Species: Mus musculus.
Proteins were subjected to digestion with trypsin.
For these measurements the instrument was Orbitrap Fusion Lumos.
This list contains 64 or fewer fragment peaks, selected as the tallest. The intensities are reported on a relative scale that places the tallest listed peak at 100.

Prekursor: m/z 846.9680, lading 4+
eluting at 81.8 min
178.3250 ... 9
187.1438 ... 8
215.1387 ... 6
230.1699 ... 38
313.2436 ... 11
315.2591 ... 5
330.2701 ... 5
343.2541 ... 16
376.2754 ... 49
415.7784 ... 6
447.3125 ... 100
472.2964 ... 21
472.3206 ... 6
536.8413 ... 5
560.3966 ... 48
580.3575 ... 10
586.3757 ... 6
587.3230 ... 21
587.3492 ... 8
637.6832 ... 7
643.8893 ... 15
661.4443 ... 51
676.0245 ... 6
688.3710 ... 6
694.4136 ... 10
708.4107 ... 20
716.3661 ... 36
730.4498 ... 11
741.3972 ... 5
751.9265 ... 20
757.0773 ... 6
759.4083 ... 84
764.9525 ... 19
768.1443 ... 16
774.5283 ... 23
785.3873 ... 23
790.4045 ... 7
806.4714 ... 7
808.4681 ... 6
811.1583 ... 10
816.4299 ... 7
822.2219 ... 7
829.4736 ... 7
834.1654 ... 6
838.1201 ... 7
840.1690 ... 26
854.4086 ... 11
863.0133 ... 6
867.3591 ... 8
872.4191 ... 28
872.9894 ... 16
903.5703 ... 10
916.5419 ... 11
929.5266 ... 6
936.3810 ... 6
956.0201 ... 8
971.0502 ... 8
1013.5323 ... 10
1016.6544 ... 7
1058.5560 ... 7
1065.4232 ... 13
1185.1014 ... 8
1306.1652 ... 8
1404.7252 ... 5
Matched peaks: 376.2754 is y1 +K(+229.16); 447.3125 is y2 +A; 560.3966 is y3 +L; 661.4443 is y4 +T; 774.5283 is y5 +L; 903.5703 is y6 +E; 1016.6544 is y7 +L; 916.5419 is y12++; 730.4498 is y13+++ +K(+229.16); 768.1443 is y14+++ +L; 811.1583 is y15+++ +E; 840.1690 is y16+++ +S; 343.2541 is b1 +(+229.16)-L; 472.2964 is b2 +E; 587.3230 is b3 +D; 716.3661 is b4 +E; 867.3591 is b5 +C(+47.98); 956.0201 is b10++; 637.6832 is b10+++; 1013.5323 is b11++ +D; 676.0245 is b11+++; 1185.1014 is b14++ +IDD; 790.4045 is b14+++; 1306.1652 is b16++ +LE; 936.3810 is b6-H2O; 1065.4232 is b7-H2O; 1404.7252 is b18-NH3++; 315.2591 is a1; 688.3710 is a4; 187.1438 is internal LT-CO; 215.1387 is internal LT; 586.3757 is internal K(+229.16)DI; 230.1699 is cleaved tag
Peptide call: (+229.16)-LEDEC(+47.98)SELK(+229.16)K(+229.16)DIDDLELTLAK(+229.16)
P(correct): 90%
Modifications: a TMT 6/10/11-plex tag on the N-terminus, trioxidation on C5, a TMT 6/10/11-plex tag on K9, a TMT 6/10/11-plex tag on K10 and a TMT 6/10/11-plex tag on K21 | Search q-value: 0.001 | Measured neutral mass: 3383.843 Da | Order taken from the database: I12-D14